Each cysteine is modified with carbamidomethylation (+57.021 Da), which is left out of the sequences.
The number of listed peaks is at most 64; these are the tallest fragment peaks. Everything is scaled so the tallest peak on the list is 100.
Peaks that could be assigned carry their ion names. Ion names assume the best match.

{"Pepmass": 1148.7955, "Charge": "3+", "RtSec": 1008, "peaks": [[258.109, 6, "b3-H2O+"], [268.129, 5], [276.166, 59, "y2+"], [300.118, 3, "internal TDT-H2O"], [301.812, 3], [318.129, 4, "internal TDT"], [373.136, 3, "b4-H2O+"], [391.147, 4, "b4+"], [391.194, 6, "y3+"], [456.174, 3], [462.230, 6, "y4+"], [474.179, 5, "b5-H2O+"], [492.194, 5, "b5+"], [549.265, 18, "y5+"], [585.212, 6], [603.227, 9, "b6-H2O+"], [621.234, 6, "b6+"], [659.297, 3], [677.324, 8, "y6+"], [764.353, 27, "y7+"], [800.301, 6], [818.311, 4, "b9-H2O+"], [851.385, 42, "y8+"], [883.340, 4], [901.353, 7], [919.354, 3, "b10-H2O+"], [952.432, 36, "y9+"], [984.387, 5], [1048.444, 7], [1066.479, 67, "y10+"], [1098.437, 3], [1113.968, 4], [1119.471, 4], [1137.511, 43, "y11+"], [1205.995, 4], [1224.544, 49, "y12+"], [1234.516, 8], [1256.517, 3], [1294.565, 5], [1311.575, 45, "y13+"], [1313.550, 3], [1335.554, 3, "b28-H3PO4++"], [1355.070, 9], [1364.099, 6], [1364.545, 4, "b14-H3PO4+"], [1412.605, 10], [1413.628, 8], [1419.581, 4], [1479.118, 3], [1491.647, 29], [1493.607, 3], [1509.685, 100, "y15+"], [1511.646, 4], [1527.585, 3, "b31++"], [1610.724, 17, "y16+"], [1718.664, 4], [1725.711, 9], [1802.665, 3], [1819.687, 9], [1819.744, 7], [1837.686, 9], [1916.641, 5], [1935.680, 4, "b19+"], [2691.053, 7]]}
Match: SSTDTEGGTTS(+79.97)DKDAGEDTPTSSANTSSQSADTR, moderate / SSTDTEGGT(+79.97)TSDKDAGEDTPTSSANTSSQSADTR, very weak / SSTDTEGGTT(+79.97)SDKDAGEDTPTSSANTSSQSADTR, very weak
These differ only in where the modification sits.
Observed mass: 3443.365 Da

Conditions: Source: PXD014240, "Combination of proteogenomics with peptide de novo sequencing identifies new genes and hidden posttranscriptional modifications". Sample organism: Sordaria macrospora. Sample details: strain: R19027 (wild type); genotype: wild type; genome: PRJNA391581; material: mycelium; time: 7 days; medium: BMM liquid medium; method: trypsin digestion, pH 8. Enzyme: trypsin.